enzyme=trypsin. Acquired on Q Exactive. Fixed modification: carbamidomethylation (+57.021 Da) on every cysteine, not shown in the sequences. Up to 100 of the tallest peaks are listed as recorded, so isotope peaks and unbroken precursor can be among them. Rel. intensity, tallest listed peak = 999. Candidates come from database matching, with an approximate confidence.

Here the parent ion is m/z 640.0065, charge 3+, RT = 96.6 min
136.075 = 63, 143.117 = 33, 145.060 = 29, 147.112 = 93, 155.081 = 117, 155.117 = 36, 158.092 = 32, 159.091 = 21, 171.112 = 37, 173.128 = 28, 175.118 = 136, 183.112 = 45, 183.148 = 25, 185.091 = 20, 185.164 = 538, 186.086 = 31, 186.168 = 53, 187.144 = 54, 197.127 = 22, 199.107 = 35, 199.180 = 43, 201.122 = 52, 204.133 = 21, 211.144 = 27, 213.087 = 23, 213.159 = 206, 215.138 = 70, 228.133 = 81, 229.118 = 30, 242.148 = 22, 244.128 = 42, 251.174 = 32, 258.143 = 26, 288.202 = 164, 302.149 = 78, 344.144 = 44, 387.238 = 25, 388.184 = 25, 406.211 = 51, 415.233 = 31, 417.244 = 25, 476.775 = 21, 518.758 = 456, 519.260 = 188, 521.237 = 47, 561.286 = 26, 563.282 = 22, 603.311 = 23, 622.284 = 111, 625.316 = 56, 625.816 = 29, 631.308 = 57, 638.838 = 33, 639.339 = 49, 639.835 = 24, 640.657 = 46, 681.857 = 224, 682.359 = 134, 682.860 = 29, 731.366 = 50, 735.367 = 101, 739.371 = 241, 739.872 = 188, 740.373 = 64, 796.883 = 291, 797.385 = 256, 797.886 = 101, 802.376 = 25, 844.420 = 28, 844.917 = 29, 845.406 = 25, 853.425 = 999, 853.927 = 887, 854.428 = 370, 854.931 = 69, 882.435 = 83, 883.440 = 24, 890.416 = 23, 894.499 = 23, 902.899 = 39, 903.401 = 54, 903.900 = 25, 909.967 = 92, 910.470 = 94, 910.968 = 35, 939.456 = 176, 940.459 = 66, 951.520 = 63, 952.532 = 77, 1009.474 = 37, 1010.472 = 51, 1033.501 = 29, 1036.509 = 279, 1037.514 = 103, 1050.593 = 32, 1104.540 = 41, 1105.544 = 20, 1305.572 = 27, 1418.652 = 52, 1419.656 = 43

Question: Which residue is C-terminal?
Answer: It is arginine (R).

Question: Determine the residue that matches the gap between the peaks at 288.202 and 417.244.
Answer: Here the gap is 129.042, a match for glutamate (E) with its residue mass of 129.043.

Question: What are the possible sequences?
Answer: VILDDLQAYRGAGEEIR
Probability correct: 0.99

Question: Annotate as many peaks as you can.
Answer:
- 136.075: imm(Y)
- 158.092: y1-NH3
- 175.118: y1
- 185.164: a2
- 186.086: int(GAG)
- 186.168: a2 isotope
- 201.122: int(LD-CO)
- 213.159: b2
- 229.118: int(LD)
- 242.148: int(LQ)
- 288.202: y2
- 344.144: int(LDD)
- 417.244: y3
- 561.286: y10^2
- 603.311: y5
- 625.316: y11^2
- 625.816: y11^2 isotope
- 681.857: y12^2
- 682.359: y12^2 isotope
- 682.860: y12^2 2nd isotope
- 731.366: y7
- 739.371: y13^2
- 739.872: y13^2 isotope
- 740.373: y13^2 2nd isotope
- 796.883: y14^2
- 797.385: y14^2 isotope
- 797.886: y14^2 2nd isotope
- 844.420: y15-H2O^2
- 844.917: y15-H2O^2 isotope
- 853.425: y15^2
- 853.927: y15^2 isotope
- 854.428: y15^2 2nd isotope
- 854.931: y15^2 3rd isotope
- 909.967: y16^2
- 910.470: y16^2 isotope
- 910.968: y16^2 2nd isotope
- 1033.501: y9-NH3
- 1104.540: y10-NH3
- 1105.544: y10-NH3 isotope

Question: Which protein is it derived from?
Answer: Family with sequence similarity 49 member Ba (LOC115572486, A0A671USI8), residues 69 to 85.